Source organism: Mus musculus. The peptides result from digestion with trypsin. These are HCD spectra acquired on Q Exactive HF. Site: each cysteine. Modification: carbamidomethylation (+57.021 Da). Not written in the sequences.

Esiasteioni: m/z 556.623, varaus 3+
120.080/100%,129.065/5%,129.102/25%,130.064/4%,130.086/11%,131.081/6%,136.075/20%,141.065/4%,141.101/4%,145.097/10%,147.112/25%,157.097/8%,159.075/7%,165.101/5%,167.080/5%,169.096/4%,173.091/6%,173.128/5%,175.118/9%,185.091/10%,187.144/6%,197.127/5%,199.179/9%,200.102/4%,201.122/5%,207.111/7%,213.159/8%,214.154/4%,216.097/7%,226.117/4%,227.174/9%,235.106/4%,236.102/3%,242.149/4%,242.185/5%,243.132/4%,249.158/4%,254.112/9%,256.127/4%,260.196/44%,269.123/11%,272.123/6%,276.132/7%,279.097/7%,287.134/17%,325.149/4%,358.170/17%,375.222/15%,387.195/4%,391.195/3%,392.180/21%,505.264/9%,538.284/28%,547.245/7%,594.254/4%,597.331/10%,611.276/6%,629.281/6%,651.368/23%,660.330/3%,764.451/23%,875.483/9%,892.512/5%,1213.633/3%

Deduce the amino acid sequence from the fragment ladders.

Precursor at m/z 556.623 and 3+, hence neutral mass 1666.847 Da.

y series read C-terminus first; origin at water plus a proton (19.018):
y1 147.112: +128.094 = K
y2 260.196: +113.084 = L/I
y3 375.222: +115.026 = D
y4 538.284: +163.062 = Y
y5 651.368: +113.084 = L/I
y6 764.451: +113.083 = L/I
y7 892.512: +128.061 = Q
y? 1213.633: +321.121 = unidentified residues
From the last y ion to the whole peptide (MH+): 454.22 = unidentified residues

b fragments, read from the N-terminus, starting with one proton (1.007):
b2 159.075: +158.068 = a gap that fits A + S, or G + T (order open)
b3 287.134: +128.059 = Q
b4 358.170: +71.036 = A
b? 629.281: +271.111 = a gap that fits D + R (order open)

Given the precursor mass, the b ion at 358.170 and the y ion at 1213.633 break bonds that are 97.06 apart: P
Given the precursor mass, the b ion at 629.281 and the y ion at 1213.633 break bonds that are 174.05 apart: maybe S + S
Given the precursor mass, the b ion at 629.281 and the y ion at 892.512 break bonds that are 147.07 apart: F

Partial sequence: [158.068 Da]QAP[174.05 Da]FQLLYDLK. Leu and Ile weigh the same, so both are written L.

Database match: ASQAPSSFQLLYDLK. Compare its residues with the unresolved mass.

AS accounts for the 158.068 gap (calc. 158.069).
SS accounts for the 174.05 gap (calc. 174.064).
Total: 1666.857 Da calculated, 1666.847 Da from the precursor.

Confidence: very high
Assigned peaks: imm(F) 120.080; y2 260.196; y4 538.284; y1-H2O 129.102; y1 147.112; y6 764.451; y5 651.368; LYD internal 392.180; imm(Y) 136.075; b4 358.170; b3 287.134; y3 375.222; y1-NH3 130.086; b3-H2O 269.123; PS internal 185.091; y7-NH3 875.483; LL internal 227.174; LL-CO internal 199.179; PSS-H2O internal 254.112; LLYD internal 505.264; PS-CO internal 157.097; SF-CO internal 207.111; YD internal 279.097; b2 159.075; FQ internal 276.132; SQ internal 216.097; PSSFQ internal 547.245; b7-H2O 611.276; PSS internal 272.123; a2 131.081; b7 629.281; y7 892.512; y2-H2O 242.185; PS-H2O internal 167.080; SF internal 235.106; APS internal 256.127; AP internal 169.096; QL internal 242.149; b2-H2O 141.065; QL-CO internal 214.154; AP-CO internal 141.101; QA internal 200.102; PSSFQL internal 660.330; y10 1213.633